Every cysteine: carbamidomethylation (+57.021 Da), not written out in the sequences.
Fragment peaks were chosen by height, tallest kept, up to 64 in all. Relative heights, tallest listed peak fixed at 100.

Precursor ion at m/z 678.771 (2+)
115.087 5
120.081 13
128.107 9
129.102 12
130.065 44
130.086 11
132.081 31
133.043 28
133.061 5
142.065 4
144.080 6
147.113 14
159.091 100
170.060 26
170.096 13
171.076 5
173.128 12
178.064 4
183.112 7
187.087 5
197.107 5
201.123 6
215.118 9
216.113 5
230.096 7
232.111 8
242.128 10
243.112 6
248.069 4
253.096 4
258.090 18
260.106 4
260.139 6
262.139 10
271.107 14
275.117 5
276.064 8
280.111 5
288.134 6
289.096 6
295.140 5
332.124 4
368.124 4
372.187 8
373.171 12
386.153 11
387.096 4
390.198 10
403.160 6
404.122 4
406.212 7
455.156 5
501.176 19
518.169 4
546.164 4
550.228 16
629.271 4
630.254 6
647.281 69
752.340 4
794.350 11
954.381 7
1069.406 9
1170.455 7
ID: WTDCFPCQDK
Reliability: very strong
Elemental formula: C58H81N15O19S2; Share of listed intensity explained: 58%; Backbone bonds with an ion: 9 of 9
Fragment matches:
115.087 5 ?
120.081 13 F immonium
128.107 9 ?
129.102 12 y1-18
130.065 44 ?
130.086 11 y1-17
132.081 31 ?
133.043 28 C(cam) immonium
133.061 5 ?
142.065 4 ?
144.080 6 ?
147.113 14 y1
159.091 100 W immonium
170.060 26 ?
170.096 13 ?
171.076 5 ?
173.128 12 ?
178.064 4 ?
183.112 7 ?
187.087 5 ?
197.107 5 ?
201.123 6 ?
215.118 9 ?
216.113 5 ?
230.096 7 int(PC-28)
232.111 8 ?
242.128 10 ?
243.112 6 ?
248.069 4 int(DC-28)
253.096 4 ?
258.090 18 int(PC)
260.106 4 ?
260.139 6 a2
262.139 10 y2
271.107 14 ?
275.117 5 ?
276.064 8 int(DC)
280.111 5 ?
288.134 6 b2
289.096 6 int(CQ)
295.140 5 ?
332.124 4 ?
368.124 4 ?
372.187 8 y3-18
373.171 12 y3-17
386.153 11 ?
387.096 4 ?
390.198 10 y3
403.160 6 b3
404.122 4 int(CQD)
406.212 7 ?
455.156 5 ?
501.176 19 int(PCQD)
518.169 4 ?
546.164 4 ?
550.228 16 y4
629.271 4 y5-18
630.254 6 y5-17
647.281 69 y5
752.340 4 ?
794.350 11 y6
954.381 7 y7
1069.406 9 y8
1170.455 7 y9

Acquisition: Derived from Mus musculus. Recorded for this sample: strain: CD1; material: plasma; extract: heparin-bound fraction; health: normal pancreas. The proteins had been digested by trypsin. Data acquired on Q Exactive.